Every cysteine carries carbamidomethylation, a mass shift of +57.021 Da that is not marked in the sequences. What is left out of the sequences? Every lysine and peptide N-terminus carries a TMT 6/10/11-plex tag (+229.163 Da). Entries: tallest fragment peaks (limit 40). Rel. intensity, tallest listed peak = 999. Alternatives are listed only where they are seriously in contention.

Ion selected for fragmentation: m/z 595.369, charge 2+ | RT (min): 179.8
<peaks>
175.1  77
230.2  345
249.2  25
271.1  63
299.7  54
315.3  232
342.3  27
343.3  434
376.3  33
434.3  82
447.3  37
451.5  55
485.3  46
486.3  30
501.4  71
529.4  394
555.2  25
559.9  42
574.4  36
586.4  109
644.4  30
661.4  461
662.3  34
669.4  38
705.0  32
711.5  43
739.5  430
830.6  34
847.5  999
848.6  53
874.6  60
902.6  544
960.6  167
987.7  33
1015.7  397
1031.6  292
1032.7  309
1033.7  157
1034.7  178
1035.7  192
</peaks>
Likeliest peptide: IWPLYLR
Estimated confidence: firm, 99%
PTMs: only the fixed ones
Molecular formula: C57[13C]4H93N12[15N]O11
Explained intensity: 69%
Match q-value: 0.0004
Source protein: Pre-mRNA-splicing factor SYF1 (XAB2, Q9HCS7)
Protein positions: 148-154
Residues whose order the peaks leave open: P3-L4
Matched peaks:
<peaks>
175.1  77 = y1
230.2  345 = ?
249.2  25 = ?
271.1  63 = y2-17
299.7  54 = ?
315.3  232 = a1
342.3  27 = ?
343.3  434 = b1
376.3  33 = ?
434.3  82 = y3-17
447.3  37 = ?
451.5  55 = y3
485.3  46 = ?
486.3  30 = ?
501.4  71 = a2
529.4  394 = b2
555.2  25 = ?
559.9  42 = ?
574.4  36 = ?
586.4  109 = precursor-18^2
644.4  30 = y5-17
661.4  461 = y5
662.3  34 = y5 13C
669.4  38 = ?
705.0  32 = ?
711.5  43 = a4
739.5  430 = b4
830.6  34 = y6-17
847.5  999 = y6
848.6  53 = y6 13C
874.6  60 = a5
902.6  544 = b5
960.6  167 = ?
987.7  33 = a6
1015.7  397 = b6
1031.6  292 = ?
1032.7  309 = ?
1033.7  157 = ?
1034.7  178 = ?
1035.7  192 = ?
</peaks>

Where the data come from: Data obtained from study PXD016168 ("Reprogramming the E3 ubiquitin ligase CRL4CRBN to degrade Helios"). Source organism: Homo sapiens. Conditions of this sample: run type: fraction series; strain: Jurkat; material: cells; health: T-cell acute lymphoblastic leukemia cell line; time: 4 hours; tmt channels: vehicle (DMSO) x3, ALV1 1 µM, ALV2 1 µM; fraction: 10. Enzyme: trypsin. Spectra were acquired by CID fragmentation; the instrument was Orbitrap Fusion Lumos. Low-resolution MS/MS; allow 0.5 m/z on fragment masses.